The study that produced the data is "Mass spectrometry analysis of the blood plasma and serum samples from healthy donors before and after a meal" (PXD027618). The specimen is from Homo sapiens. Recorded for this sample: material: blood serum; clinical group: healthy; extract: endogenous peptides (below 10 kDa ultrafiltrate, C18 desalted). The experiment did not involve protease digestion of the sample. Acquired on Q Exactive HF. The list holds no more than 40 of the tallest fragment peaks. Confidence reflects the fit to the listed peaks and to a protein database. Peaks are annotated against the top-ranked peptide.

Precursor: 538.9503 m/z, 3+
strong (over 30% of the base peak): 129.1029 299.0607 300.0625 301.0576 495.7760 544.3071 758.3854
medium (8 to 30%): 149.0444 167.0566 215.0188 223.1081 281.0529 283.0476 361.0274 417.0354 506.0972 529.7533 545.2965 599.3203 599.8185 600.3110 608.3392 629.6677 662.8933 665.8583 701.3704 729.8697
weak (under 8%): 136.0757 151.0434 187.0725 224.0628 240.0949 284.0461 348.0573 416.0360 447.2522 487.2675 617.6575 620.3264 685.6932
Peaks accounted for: y10++ = 544.3071; a2 = 129.1029; y15++ = 758.3854; y9++ = 495.7760; y13++ = 701.3704; y11-NH3++ = 599.8185; y14++ = 729.8697; y11++ = 608.3392; y11-H2O++ = 599.3203; internal GE = 187.0725; y8++ = 447.2522; y9-NH3++ = 487.2675
Candidate: VGGGEQPPPAPAPRRE
Reliability: fairly confident, 90%
Modified residues: none; Cleavages seen: 7 of 15; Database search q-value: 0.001; From protein: Xylosyltransferase 1 (XYLT1, Q86Y38); Protein positions: 51-66; Taxon: Homo sapiens